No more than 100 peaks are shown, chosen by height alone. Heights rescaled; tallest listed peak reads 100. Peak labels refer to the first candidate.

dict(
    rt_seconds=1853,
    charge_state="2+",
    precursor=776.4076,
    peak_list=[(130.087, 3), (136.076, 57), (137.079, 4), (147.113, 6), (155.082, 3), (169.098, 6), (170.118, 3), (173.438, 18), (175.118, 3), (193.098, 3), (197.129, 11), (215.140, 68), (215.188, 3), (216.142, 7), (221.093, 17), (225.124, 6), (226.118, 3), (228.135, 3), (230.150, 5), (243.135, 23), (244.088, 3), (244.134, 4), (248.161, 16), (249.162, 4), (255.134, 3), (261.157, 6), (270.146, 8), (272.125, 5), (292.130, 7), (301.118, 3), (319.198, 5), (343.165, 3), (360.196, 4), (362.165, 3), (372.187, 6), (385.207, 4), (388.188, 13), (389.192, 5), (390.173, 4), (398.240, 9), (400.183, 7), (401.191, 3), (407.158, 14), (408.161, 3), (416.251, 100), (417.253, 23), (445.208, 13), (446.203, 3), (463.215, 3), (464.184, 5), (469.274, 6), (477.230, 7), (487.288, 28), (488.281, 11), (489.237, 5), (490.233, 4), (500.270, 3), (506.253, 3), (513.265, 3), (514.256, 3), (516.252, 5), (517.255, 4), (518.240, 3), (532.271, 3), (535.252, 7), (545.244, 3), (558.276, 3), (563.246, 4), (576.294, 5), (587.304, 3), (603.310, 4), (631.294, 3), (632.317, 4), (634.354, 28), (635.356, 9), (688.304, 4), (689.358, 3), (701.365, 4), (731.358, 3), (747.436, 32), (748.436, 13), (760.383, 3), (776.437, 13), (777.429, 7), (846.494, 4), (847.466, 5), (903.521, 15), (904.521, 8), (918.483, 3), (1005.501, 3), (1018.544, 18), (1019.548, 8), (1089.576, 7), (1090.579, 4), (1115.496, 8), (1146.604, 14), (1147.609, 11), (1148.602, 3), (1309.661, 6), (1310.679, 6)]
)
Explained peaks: 147.113: y1+ +K; 248.161: y2+ +T; 319.198: y3+ +A; 416.251: y4+ +P; 487.288: y5+ +A; 634.354: y6+ +F; 747.436: y7+ +I; 846.494: y8+ +V; 903.521: y9+ +G; 1018.544: y10+ +D; 1089.576: y11+ +A; 1146.604: y12+ +G; 1309.661: y13+ +Y; 243.135: b2+ +EI; 463.215: b4+ +YG; 130.087: y1-NH3+; 230.150: y2-H2O+; 398.240: y4-H2O+; 469.274: y5-H2O+; 225.124: b2-H2O+; 388.188: b3-H2O+; 445.208: b4-H2O+; 516.252: b5-H2O+; 688.304: b7-H2O+; 215.140: a2+; 169.098: int AP; 193.098: int YG-CO; 221.093: int YG; 261.157: int IF; 292.130: int YGA; 385.207: int DGVI; 136.076: imm Y; 137.079: imm Y M+1; 216.142: a2+ M+1; 249.162: y2+ M+1; 389.192: b3-H2O+ M+1; 417.253: y4+ M+1; 635.356: y6+ M+1; 748.436: y7+ M+1; 904.521: y9+ M+1; 1019.548: y10+ M+1; 1090.579: y11+ M+1; 1147.609: y12+ M+1; 1148.602: y12+ M+2
Call: EIYGADGVIFAPATK (0.99)
Mods: none | Elemental formula: C72H110N16O22 | Mass error: +1.7 ppm | Share of listed intensity explained: 70% | Bonds covered: 13 of 14 | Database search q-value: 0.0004 | From protein: Formate--tetrahydrofolate ligase (fhs, Q8RHF4) | Residues the ladder does not order: E1-I2

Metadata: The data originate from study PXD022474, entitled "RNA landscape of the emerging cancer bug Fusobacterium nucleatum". The sample was obtained from Fusobacterium nucleatum subsp. nucleatum ATCC 23726. Conditions of this sample: strain: ATCC 23726. The enzyme used for digestion was trypsin. Note that the data were acquired on Orbitrap Fusion with HCD fragmentation.